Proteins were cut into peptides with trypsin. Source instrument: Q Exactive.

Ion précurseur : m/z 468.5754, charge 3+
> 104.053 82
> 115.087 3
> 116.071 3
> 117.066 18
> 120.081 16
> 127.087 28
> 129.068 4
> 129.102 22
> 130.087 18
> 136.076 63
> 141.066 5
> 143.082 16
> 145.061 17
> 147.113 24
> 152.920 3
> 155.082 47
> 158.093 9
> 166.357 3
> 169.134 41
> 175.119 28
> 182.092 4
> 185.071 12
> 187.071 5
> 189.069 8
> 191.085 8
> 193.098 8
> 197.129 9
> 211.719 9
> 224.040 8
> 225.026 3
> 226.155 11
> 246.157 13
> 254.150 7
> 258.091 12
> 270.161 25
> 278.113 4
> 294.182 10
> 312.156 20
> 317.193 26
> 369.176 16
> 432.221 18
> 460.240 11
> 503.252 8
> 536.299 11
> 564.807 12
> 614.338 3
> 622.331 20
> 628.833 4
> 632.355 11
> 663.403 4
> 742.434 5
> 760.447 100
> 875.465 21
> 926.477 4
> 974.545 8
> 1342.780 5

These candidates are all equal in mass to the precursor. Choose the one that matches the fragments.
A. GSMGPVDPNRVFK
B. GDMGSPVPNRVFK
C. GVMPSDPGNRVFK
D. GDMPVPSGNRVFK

A = GSMGPVDPNRVFK. Number of matched b and y ions: 10 for A, 5 for B, 4 for C and 4 for D.

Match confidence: confident, 99%
Marked peaks: 104.053 is Imm-M, 117.066 is a(2), 120.081 is Imm-F, 129.102 is y(1)-H2O, 130.087 is y(1)-NH3, 145.061 is b(2), 147.113 is y(1), 197.129 is y(3)^2, 254.150 is int GPV, 258.091 is b(3)-H2O, 294.182 is y(2), 312.156 is int PVD, 369.176 is int GPVD, 536.299 is y(9)^2, 564.807 is y(10)^2, 614.338 is int PNRVF, 663.403 is y(5), 760.447 is y(6), 875.465 is y(7), 974.545 is y(8)